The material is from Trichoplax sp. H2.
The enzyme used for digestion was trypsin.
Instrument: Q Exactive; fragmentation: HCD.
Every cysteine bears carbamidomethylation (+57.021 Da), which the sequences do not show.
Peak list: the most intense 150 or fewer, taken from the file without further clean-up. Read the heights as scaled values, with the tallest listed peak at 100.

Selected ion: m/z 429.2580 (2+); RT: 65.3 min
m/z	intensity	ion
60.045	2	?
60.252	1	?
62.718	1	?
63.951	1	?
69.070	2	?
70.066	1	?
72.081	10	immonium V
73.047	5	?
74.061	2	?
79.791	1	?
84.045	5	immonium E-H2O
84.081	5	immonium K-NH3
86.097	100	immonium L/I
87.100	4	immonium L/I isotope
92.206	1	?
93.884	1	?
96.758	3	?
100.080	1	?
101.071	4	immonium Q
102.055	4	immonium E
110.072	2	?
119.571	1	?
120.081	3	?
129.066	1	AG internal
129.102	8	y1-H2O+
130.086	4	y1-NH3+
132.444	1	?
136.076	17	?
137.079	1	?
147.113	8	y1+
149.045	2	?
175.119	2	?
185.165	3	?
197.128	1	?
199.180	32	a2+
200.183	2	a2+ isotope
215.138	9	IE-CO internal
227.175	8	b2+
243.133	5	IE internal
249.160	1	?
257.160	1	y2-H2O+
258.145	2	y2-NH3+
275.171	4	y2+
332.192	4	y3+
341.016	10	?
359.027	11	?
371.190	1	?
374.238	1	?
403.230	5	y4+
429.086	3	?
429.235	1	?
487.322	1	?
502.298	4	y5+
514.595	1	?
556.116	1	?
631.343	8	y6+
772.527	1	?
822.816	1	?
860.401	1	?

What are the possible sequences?
IIEVAGQK
Certainty: 99%
Could also be: none

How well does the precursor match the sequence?
The error is -0.4 ppm, given a calculated m/z of 429.2582.

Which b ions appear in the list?
b2.

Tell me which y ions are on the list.
y1, y2, y3, y4, y5 and y6.